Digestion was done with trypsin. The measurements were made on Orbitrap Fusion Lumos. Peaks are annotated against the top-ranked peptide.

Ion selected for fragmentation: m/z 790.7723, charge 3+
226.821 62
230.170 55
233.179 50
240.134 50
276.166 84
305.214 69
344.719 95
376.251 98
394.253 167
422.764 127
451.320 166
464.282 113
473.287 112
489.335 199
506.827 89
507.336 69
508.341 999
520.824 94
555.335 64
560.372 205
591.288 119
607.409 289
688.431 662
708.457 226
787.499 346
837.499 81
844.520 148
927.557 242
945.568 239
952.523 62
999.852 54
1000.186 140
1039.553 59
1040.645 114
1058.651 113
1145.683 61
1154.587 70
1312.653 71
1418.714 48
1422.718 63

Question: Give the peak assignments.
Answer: 451.320 = y1 +K(+304.21) | 508.341 = y2 +G | 607.409 = y3 +V | 708.457 = y4 +T | 837.499 = y5 +E | 952.523 = y6 +D | 1039.553 = y7 +S | 1154.587 = y8 +N(+0.98) | 1312.653 = y10 +SA | 376.251 = b1 +(+304.21)-A | 489.335 = b2 +I | 560.372 = b3 +A | 688.431 = b4 +Q | 787.499 = b5 +V | 844.520 = b6 +G | 945.568 = b7 +T | 1058.651 = b8 +I | 1145.683 = b9 +S | 927.557 = b7-H2O | 1040.645 = b8-H2O | 305.214 = tag ion

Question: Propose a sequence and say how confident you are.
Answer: (+304.21)-AIAQVGTISAN(+0.98)SDETVGK(+304.21)
Assignment confidence: 98%

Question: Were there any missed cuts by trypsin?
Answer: No missed cleavages.